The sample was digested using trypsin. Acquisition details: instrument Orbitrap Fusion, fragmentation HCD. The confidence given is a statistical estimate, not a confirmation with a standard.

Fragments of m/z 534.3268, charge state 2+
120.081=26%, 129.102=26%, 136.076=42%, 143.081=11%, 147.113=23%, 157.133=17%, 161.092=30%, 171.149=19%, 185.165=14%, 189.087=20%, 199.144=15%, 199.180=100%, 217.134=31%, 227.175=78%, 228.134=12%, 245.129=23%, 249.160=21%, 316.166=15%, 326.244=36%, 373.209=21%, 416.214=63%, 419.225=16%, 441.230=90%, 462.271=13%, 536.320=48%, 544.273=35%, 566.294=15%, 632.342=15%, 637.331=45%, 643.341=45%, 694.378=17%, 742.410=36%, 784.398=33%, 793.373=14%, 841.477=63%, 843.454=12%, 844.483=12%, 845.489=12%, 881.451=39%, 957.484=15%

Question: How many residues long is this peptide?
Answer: It contains 11 residues.

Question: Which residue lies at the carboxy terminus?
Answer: Lysine, i.e. K.

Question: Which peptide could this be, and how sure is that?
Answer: IIVVVGAPGDK
Confidence: 0.99
Next best: none

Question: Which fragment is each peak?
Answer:
* 199.180 = a2
* 227.175 = b2
* 416.214 = y4
* 841.477 = y9
* 643.341 = y7
* 742.410 = y8
* 326.244 = b3
* 544.273 = y6
* 129.102 = y1-H2O
* 147.113 = y1
* 228.134 = int VGA
Looks chimeric with: TSPFAFTGNK (2+), giving b2 189.087, y4 419.225, y5 566.294, y6 637.331, y7 784.398, y8 881.451